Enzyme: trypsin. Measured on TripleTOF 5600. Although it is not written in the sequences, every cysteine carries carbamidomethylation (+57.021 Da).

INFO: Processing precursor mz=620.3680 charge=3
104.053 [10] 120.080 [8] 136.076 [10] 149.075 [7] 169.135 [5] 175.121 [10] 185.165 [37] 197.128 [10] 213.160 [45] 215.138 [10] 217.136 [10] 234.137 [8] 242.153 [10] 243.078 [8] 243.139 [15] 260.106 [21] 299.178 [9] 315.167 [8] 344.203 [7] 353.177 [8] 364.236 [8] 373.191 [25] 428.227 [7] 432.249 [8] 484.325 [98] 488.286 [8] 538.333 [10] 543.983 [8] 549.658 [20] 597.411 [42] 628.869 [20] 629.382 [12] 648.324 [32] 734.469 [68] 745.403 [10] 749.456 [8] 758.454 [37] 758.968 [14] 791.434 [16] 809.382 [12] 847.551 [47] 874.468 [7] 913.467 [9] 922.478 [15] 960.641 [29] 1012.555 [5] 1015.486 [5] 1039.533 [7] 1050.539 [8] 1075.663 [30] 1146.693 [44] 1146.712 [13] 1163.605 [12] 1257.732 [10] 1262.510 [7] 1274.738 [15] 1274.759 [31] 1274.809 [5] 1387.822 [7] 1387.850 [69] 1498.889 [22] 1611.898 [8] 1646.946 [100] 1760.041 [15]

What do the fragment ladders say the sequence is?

Neutral mass 1858.082 Da (precursor m/z 620.3680, 3+).

Starting from water plus a proton (19.018), the y series reads from the C-terminus:
y1 175.121: +156.103 = R
y? 484.325: +309.204 = a stretch that the mass alone does not identify
y? 597.411: +113.086 = L/I
y? 734.469: +137.058 = H
y? 847.551: +113.082 = L/I
y? 960.641: +113.090 = L/I
y? 1075.663: +115.022 = D
y? 1146.693: +71.030 = A
y? 1274.759: +128.066 = Q
y? 1387.850: +113.091 = L/I
y? 1646.946: +259.096 = tentatively C(+57.02) + V, or M + Q, order unknown
y? 1760.041: +113.095 = L/I
Remaining mass between the last y ion and MH+: 99.05 = V

Beginning at a proton (1.007), read the b ions from the N-terminus:
b2 213.160: +212.153 = tentatively L/I + V, order unknown
b3 344.203: +131.043 = M
b? 1012.555: +668.352 = a stretch that the mass alone does not identify

Between the cleavages of b 344.203 and y 1387.850, by the precursor mass: 128.04 = Q

Putting the steps together: VLMQLQADLLHL<gap 309.204>R. This is not a full sequence. Mass does not tell L from I, so L stands for either.

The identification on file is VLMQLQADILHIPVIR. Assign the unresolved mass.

PVI weighs 309.205, for the gap of 309.204.
Peptide mass: 1858.086 Da (calculated).

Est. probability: 99%
What each peak is:
ion	m/z
M immonium	104.053
int PV-CO	169.135
y1+	175.121
a2+	185.165
int PV	197.128
b2+	213.160
int QL	242.153
int MQ	260.106
b3+	344.203
int ILH	364.236
int LMQ	373.191
y4+	484.325
y9++	538.333
y5+	597.411
y11-H2O++	628.869
y6+	734.469
y13-H2O++	749.456
y13++	758.454
y7+	847.551
y8+	960.641
b9+	1012.555
y9+	1075.663
y10+	1146.693
y11-NH3+	1257.732
y11+	1274.759
y12+	1387.850
y13-NH3+	1498.889
y14+	1646.946
y15+	1760.041